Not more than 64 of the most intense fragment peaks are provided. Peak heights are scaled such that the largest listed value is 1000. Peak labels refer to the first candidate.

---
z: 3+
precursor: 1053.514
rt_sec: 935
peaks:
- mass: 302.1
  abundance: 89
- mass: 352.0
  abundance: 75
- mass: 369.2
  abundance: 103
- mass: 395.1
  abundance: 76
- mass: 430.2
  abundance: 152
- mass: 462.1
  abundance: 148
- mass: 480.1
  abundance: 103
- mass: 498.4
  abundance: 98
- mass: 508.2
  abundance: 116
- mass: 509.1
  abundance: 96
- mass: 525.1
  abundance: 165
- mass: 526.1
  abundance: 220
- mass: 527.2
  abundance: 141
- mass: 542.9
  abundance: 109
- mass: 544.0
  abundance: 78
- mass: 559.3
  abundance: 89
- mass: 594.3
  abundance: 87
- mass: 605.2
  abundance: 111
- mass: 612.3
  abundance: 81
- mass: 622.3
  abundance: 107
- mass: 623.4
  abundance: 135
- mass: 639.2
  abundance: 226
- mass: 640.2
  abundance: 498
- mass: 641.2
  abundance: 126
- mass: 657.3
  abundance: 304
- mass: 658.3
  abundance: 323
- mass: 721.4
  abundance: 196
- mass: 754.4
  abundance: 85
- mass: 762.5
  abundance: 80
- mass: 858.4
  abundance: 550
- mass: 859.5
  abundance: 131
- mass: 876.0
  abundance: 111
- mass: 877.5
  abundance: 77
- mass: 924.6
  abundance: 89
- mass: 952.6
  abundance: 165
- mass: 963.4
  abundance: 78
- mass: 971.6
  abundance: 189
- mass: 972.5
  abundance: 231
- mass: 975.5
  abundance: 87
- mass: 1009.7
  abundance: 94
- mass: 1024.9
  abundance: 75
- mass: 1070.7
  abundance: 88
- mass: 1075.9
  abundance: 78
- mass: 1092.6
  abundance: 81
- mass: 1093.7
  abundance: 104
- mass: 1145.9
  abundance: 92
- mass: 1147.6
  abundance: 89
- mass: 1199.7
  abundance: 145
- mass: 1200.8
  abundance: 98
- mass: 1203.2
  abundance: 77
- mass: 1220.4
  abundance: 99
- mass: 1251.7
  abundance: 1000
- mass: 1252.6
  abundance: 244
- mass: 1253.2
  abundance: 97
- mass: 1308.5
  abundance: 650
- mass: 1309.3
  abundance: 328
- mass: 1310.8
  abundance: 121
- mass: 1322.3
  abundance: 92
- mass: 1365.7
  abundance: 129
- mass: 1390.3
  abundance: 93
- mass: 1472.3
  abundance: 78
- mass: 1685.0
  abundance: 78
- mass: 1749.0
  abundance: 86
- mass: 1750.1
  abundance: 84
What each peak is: 302.1 b3+, 430.2 b4+, 640.2 b6-NH3+, 641.2 b6-NH3+ isotope, 657.3 b6+, 721.4 y6+, 754.4 b7+, 858.4 y7+, 859.5 y7+ isotope, 924.6 y15++, 971.6 y8+, 1024.9 y17++, 1070.7 y9+, 1145.9 y19++, 1199.7 y10+, 1200.8 y10+ isotope, 1203.2 y20++, 1251.7 y21++, 1308.5 y22++, 1310.8 y11-H2O+, 1365.7 y23++, 1749.0 y14+, 1750.1 y14+ isotope
Top hit: N[Deamidated]GEQLNPDQ[Deamidated]LEAVEKYEEVLHNLEFAK, 90%
Molecular formula: C139H212N34O50 | Monoisotopic mass: 3157.5092 Da | Matched intensity: 50% | Bond coverage: 14 of 26 | Protein: Caprin family member 2 (Caprin2, A0ABK0M449) | Residues: 161-187 | Organism: Rattus norvegicus | Measured neutral mass: 3157.520 Da | Order not shown by the fragments: N1-E3, Q9-L10, E11-A12, E14-E17, N22-K27

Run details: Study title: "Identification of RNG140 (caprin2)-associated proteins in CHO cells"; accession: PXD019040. Sample: Rattus norvegicus. Conditions of this sample: strain: CHO; material: cells; genotype: stable expression of RNG140-GFP; treatment: anti-GFP immunoprecipitation; extract: immunoprecipitate, in-gel trypsin digest. Cleaved with trypsin. The spectra were recorded on LTQ Orbitrap Elite. Fragment m/z values are accurate only to about 0.5.